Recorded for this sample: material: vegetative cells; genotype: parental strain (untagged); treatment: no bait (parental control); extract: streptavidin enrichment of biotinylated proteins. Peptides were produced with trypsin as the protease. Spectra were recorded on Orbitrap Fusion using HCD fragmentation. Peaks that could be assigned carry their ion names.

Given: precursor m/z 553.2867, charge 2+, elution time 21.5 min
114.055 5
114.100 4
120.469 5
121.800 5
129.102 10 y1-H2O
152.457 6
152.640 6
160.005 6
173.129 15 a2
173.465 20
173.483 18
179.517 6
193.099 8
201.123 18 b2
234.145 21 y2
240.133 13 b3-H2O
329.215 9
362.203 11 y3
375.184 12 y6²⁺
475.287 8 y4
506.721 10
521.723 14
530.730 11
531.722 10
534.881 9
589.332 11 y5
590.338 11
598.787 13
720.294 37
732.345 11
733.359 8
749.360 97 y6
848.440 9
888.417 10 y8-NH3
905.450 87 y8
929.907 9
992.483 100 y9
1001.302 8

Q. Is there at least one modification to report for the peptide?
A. Yes, the peptide is modified: carbamidomethylation on C5.

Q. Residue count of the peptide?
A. It contains 10 residues.

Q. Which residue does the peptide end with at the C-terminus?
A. Lysine, symbol K.

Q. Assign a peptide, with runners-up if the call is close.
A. {"ISGVC(cam)NLQSK": "confident"}

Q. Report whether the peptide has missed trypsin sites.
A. No missed cleavages.

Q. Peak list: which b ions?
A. b2.